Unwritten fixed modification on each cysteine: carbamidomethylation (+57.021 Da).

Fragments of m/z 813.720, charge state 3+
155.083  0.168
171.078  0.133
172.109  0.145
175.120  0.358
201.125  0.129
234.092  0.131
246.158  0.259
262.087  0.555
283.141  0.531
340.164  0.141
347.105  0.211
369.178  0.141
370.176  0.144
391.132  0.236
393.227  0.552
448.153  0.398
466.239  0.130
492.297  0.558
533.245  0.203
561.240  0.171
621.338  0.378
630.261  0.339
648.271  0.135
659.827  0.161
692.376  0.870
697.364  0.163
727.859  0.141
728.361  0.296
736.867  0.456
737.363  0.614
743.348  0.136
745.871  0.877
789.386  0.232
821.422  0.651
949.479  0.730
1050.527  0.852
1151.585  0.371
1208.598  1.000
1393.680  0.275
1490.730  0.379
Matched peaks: y1 = 175.120, y2 = 246.158, y3 = 393.227, y4 = 492.297, y5 = 621.338, y6 = 692.376, y7 = 821.422, y8 = 949.479, y9 = 1050.527, y10 = 1151.585, y11 = 1208.598, y13 = 1393.680, y14 = 1490.730, y14^2 = 745.871, y15^2 = 789.386, b2 = 262.087, b3 = 391.132, b4 = 448.153, b5 = 561.240, b6 = 648.271, y8-18^2 = 466.239, y12-18^2 = 659.827, y14-18^2 = 736.867, y14-17^2 = 737.363, b6-18 = 630.261, b7-18 = 743.348, a2 = 234.092, a5 = 533.245, PG internal = 155.083, LS internal = 201.125, PGQ internal = 283.141, PGQG internal = 340.164, CEG internal = 347.105, SPGQ internal = 370.176
Proposed sequence: TCEGLSITSPGQGTTQEAEVFAR
Probability correct: 99%
Molecular formula: C101H163N29O39S
Calculated mass: 2438.1384 Da
Share of listed intensity explained: 93%
Bonds covered: 19 of 22
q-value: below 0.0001
Protein's organism: Trichoplusia ni
Precursor neutral mass: 2438.138 Da
Order taken from the database: T1-C2, I7-T8, G11-Q12

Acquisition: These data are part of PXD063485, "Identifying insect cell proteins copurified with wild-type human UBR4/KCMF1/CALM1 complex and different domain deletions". This sample is of Trichoplusia ni origin. The digest was prepared with trypsin. Precursors were fragmented using HCD; instrument: Orbitrap Exploris 480.